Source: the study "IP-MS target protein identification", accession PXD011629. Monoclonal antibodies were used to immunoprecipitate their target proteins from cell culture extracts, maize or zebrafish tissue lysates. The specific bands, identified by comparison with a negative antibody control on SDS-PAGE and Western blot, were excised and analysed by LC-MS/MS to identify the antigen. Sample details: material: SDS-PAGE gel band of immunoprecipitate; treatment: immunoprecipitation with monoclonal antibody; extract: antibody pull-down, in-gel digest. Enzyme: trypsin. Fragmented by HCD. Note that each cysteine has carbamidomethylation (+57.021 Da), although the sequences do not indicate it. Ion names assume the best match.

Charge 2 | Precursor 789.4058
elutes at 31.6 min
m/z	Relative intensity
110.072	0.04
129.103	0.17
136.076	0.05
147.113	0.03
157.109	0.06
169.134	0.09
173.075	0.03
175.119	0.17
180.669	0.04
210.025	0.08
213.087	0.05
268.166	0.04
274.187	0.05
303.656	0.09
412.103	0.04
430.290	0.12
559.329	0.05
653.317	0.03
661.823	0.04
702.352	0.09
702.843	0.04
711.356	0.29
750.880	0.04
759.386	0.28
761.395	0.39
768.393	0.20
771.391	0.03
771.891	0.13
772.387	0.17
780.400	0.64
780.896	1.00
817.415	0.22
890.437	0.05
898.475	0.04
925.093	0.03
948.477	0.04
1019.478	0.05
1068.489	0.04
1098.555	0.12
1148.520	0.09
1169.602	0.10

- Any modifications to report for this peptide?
  No, none.

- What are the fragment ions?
  - 175.119: y1
- 274.187: y2
- 430.290: y3
- 559.329: y4
- 817.415: y6
- 661.823: y11 2+
- 711.356: y12 2+
- 761.395: b7
- 890.437: b8
- 1019.478: b9
- 1148.520: b10
- 702.352: b12 2+
- 157.109: y1-H2O
- 653.317: y11-NH3 2+
- 702.843: y12-NH3 2+
- 780.400: prec-H2O 2+
- 780.896: prec-NH3 2+

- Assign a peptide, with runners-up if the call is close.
  RVSFGVDEEERVR
Confidence in the match: very high

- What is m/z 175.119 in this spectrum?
  That peak, m/z 175.119, is y1: the last residue (R), charge 1+.